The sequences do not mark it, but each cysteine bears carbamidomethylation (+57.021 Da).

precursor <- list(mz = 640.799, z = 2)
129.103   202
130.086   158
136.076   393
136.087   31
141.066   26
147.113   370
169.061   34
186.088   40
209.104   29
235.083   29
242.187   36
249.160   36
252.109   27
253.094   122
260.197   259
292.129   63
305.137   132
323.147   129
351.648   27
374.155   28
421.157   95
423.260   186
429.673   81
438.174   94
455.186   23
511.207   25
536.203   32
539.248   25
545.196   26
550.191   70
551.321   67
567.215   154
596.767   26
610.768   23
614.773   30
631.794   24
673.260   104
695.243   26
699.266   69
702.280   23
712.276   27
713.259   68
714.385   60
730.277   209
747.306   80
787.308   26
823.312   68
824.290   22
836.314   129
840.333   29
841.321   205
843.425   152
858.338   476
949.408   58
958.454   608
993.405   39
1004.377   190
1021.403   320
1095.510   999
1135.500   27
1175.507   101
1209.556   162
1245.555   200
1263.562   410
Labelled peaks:
y1 +K: 147.113
y2 +L: 260.197
y3 +Y: 423.260
y4 +Q: 551.321
y5 +Y: 714.385
y6 +E: 843.425
y7 +D: 958.454
y8 +H: 1095.510
y9 +N: 1209.556
b2 +AN: 186.088
b3 +H: 323.147
b4 +D: 438.174
b5 +E: 567.215
b6 +Y: 730.277
b7 +Q: 858.338
b7++: 429.673
b8 +Y: 1021.403
b8++: 511.207
y1-H2O: 129.103
y1-NH3: 130.086
y2-H2O: 242.187
y8-H2O++: 539.248
y9-NH3++: 596.767
b2-NH3: 169.061
b3-H2O: 305.137
b5-NH3: 550.191
b6-H2O: 712.276
b6-NH3: 713.259
b7-H2O: 840.333
b7-NH3: 841.321
b7-NH3++: 421.157
b8-NH3: 1004.377
a8: 993.405
parent-H2O++: 631.794
int NH: 252.109
int HD: 253.094
int YQ: 292.129
int DEYQ: 536.203
int HDEY: 545.196
Imm-Y: 136.076
Possible sequences:
- ANHDEYQYLK 0.99
Modified residues: none; Calculated mass: 1279.5833 Da; Bond coverage: 9 of 9; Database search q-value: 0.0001; Protein: Thymidylate synthase (LOC113508501, A0A7E5X405); Protein positions: 11-20; Species: Trichoplusia ni; Observed mass: 1279.583 Da

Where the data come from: The study covers Spodoptera frugiperda and Trichoplusia ni. The sample: strain: High Five; material: cells; extract: tryptic peptides, high pH reversed-phase prefractionated; method: MaxQuant Andromeda peak list, HCD FTMS. The protein sample was treated with trypsin for digestion. Where isotope peaks gave a fragment's charge, it was converted to its singly charged m/z.